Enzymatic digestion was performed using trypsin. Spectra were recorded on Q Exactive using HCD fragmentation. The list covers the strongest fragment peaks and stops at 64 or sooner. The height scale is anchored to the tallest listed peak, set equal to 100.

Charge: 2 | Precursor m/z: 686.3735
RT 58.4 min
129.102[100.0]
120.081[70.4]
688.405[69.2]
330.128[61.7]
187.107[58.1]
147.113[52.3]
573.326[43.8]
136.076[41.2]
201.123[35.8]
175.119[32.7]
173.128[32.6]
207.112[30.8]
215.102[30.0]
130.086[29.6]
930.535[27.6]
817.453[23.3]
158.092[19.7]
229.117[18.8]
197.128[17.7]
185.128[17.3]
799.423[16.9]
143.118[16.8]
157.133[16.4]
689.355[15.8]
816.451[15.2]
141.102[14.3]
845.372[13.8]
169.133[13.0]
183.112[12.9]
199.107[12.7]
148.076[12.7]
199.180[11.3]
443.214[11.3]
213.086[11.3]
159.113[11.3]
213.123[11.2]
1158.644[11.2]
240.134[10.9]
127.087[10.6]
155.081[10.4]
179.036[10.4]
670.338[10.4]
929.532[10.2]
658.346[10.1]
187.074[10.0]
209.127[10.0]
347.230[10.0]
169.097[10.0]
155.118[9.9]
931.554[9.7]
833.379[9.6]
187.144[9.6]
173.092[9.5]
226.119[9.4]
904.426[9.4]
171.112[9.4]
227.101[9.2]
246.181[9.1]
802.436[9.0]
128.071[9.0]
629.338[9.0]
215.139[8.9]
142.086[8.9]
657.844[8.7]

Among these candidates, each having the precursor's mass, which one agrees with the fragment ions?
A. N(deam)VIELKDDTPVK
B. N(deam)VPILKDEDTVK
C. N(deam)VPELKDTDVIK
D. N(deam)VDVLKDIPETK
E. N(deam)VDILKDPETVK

E, i.e. N(deam)VDILKDPETVK.

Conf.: 0.99
Peak annotations: 147.113 [y1] | 246.181 [y2] | 347.230 [y3] | 573.326 [y5] | 816.451 [y7] | 929.532 [y8] | 215.102 [b2] | 330.128 [b3] | 443.214 [b4] | 799.423 [b7] | 129.102 [y1-H2O] | 130.086 [y1-NH3] | 670.338 [y6-H2O] | 187.107 [a2]